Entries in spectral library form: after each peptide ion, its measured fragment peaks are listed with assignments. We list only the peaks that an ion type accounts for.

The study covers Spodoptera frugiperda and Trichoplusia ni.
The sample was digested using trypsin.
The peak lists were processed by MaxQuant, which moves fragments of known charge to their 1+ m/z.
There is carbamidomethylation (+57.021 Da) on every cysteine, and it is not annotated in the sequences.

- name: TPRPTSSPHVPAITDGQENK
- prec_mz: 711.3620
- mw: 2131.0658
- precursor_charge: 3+
| peak_mz | I | Ion |
| --- | --- | --- |
| 110.07 | 24 | imm. H |
| 129.10 | 12 | y_1-18 |
| 141.10 | 7 | int. PA-28 |
| 147.11 | 6 | y_1 |
| 169.10 | 15 | int. PA |
| 207.12 | 9 | int. PH-28 |
| 235.12 | 5 | int. PH |
| 237.13 | 5 | int. HV |
| 261.16 | 7 | y_2 |
| 282.18 | 5 | int. PAI |
| 498.26 | 5 | int. PAITD |
| 575.28 | 20 | y_5 |
| 690.31 | 6 | y_6 |
| 709.36 | 23 | b_7-18 |
| 727.37 | 43 | b_7 |
| 791.35 | 16 | y_7 |
| 806.42 | 16 | b_8-18 |
| 824.43 | 13 | b_8 |
| 904.44 | 9 | y_8 |
| 933.49 | 68 | a_9 |
| 943.47 | 11 | b_9-18 |
| 961.49 | 100 | b_9 |
| 975.48 | 7 | y_9 |
| 1032.56 | 22 | a_10 |
| 1055.51 | 6 | y_10-17 |
| 1060.55 | 27 | b_10 |
| 1072.53 | 76 | y_10 |
Confidence: high

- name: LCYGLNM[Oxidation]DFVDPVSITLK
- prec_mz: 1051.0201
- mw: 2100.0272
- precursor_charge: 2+
| peak_mz | I | Ion |
| --- | --- | --- |
| 129.10 | 11 | y_1-18 |
| 130.09 | 8 | y_1-17 |
| 133.04 | 6 | imm. C(cam) |
| 136.08 | 28 | imm. Y |
| 147.11 | 19 | y_1 |
| 169.13 | 8 | int. PV-28 |
| 197.13 | 8 | int. PV |
| 246.13 | 8 | a_2 |
| 260.20 | 12 | y_2 |
| 263.11 | 100 | int. DF |
| 266.15 | 10 | int. PVS-18 |
| 274.12 | 44 | b_2 |
| 284.16 | 16 | int. PVS |
| 296.11 | 7 | int. CY-28 |
| 324.10 | 7 | int. CY |
| 334.18 | 8 | int. YGL |
| 361.24 | 31 | y_3 |
| 377.11 | 6 | int. NM[Oxidation]D |
| 381.12 | 23 | int. CYG |
| 397.24 | 6 | int. PVSI |
| 466.21 | 7 | a_4 |
| 474.33 | 9 | y_4 |
| 494.21 | 11 | b_4 |
| 561.36 | 23 | y_5 |
| 757.48 | 72 | y_7 |
| 872.51 | 23 | y_8 |
| 971.58 | 12 | y_9 |
| 1118.65 | 12 | y_10 |
| 1233.68 | 12 | y_11 |
| 1430.75 | 7 | y_13-64 |
Confidence: high

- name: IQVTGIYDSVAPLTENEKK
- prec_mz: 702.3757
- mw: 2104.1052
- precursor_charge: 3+
| peak_mz | I | Ion |
| --- | --- | --- |
| 129.10 | 17 | y_1-18 |
| 136.08 | 41 | imm. Y |
| 147.11 | 14 | y_1 |
| 201.12 | 14 | int. VT |
| 225.12 | 19 | b_2-17 |
| 242.15 | 65 | b_2 |
| 272.16 | 12 | int. TGI |
| 279.10 | 13 | int. YD |
| 612.37 | 12 | b_6 |
| 684.32 | 11 | int. PLTENE |
| 748.38 | 22 | y_6 |
| 861.47 | 9 | y_7 |
| 958.52 | 100 | y_8 |
| 1029.56 | 38 | y_9 |
| 1215.66 | 10 | y_11 |
| 1330.69 | 11 | y_12 |
| 1493.75 | 10 | y_13 |
Confidence: high

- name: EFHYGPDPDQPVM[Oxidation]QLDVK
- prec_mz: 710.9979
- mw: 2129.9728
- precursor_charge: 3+
| peak_mz | I | Ion |
| --- | --- | --- |
| 110.07 | 69 | imm. H |
| 120.08 | 23 | imm. F |
| 129.10 | 40 | y_1-18 |
| 130.09 | 27 | y_1-17 |
| 136.08 | 49 | imm. Y |
| 147.11 | 52 | y_1 |
| 169.13 | 41 | int. PV-28 |
| 185.09 | 20 | int. PD-28 |
| 197.13 | 22 | int. PV |
| 213.09 | 100 | int. PD |
| 246.18 | 64 | y_2 |
| 341.15 | 46 | int. PDQ |
| 396.17 | 58 | b_3-18 |
| 414.18 | 92 | b_3 |
| 433.17 | 18 | int. YGPD |
| 559.23 | 19 | b_4-18 |
| 577.24 | 29 | b_4 |
| 616.25 | 28 | b_5-18 |
| 634.26 | 22 | b_5 |
| 685.39 | 26 | y_6-64 |
| 700.33 | 32 | int. PVM[Oxidation]QLD |
| 749.39 | 29 | y_6 |
| 828.33 | 49 | b_7-18 |
| 846.34 | 60 | b_7 |
| 881.51 | 64 | y_8-64 |
| 945.51 | 84 | y_8 |
| 1058.42 | 25 | b_9 |
Confidence: high

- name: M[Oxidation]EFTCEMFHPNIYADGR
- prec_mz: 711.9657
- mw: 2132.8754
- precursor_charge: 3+
| peak_mz | I | Ion |
| --- | --- | --- |
| 110.07 | 53 | imm. H |
| 120.08 | 41 | imm. F |
| 133.04 | 9 | imm. C(cam) |
| 136.08 | 17 | imm. Y |
| 175.12 | 9 | y_1 |
| 212.10 | 16 | int. PN |
| 213.09 | 11 | b_2-64 |
| 232.14 | 84 | y_2 |
| 249.09 | 28 | a_2 |
| 259.07 | 17 | b_2-18 |
| 277.09 | 25 | b_2 |
| 290.08 | 12 | int. CE |
| 360.15 | 11 | b_3-64 |
| 391.13 | 11 | int. TCE |
| 418.20 | 10 | y_4 |
| 421.12 | 11 | int. CEM |
| 424.15 | 14 | b_3 |
| 581.27 | 13 | y_5 |
| 905.45 | 100 | y_8 |
| 1042.51 | 25 | y_9 |
| 1189.57 | 12 | y_10 |
Confidence: high

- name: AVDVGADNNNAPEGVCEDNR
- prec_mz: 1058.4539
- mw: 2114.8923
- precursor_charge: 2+
| peak_mz | I | Ion |
| --- | --- | --- |
| 143.12 | 11 | a_2 |
| 171.11 | 11 | b_2 |
| 175.12 | 8 | y_1 |
| 187.11 | 9 | int. VD-28 |
| 215.10 | 5 | int. VD |
| 272.13 | 5 | int. DVG |
| 286.14 | 34 | b_3 |
| 289.16 | 40 | y_2 |
| 343.16 | 9 | int. DVGA |
| 404.19 | 6 | y_3 |
| 533.23 | 6 | y_4 |
| 676.23 | 3 | y_5-17 |
| 693.26 | 29 | y_5 |
| 792.33 | 5 | y_6 |
| 849.35 | 24 | y_7 |
| 1075.45 | 100 | y_9 |
| 1146.48 | 21 | y_10 |
| 1260.53 | 11 | y_11 |
| 1374.56 | 7 | y_12 |
| 1488.61 | 8 | y_13 |
| 1603.64 | 5 | y_14 |
| 1731.70 | 9 | y_16 |
Confidence: high